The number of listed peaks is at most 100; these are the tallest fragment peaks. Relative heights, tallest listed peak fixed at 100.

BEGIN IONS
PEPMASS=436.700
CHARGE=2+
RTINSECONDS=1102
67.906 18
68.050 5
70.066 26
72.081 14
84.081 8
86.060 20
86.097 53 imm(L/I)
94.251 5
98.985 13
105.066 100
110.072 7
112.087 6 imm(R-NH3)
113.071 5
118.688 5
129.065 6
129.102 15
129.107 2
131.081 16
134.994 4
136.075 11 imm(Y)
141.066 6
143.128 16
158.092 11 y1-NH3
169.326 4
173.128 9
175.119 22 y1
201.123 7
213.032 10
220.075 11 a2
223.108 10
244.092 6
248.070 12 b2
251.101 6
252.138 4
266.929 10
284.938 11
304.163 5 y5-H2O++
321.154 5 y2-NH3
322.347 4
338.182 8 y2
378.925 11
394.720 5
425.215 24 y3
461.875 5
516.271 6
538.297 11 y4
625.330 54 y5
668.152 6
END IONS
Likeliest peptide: SC(cam)SLSYR (99%)
PTMs: carbamidomethylation on C2
Explained intensity: 37%
Bond coverage: 5 of 6
Precursor neutral mass: 871.385 Da

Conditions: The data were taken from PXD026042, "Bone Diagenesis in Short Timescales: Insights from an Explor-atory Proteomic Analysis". Taxonomy: Rattus rattus. Experimental condition: material: limb bone; extract: acid-insoluble guanidine hydrochloride extract. Enzyme: trypsin. Spectra from Q Exactive HF.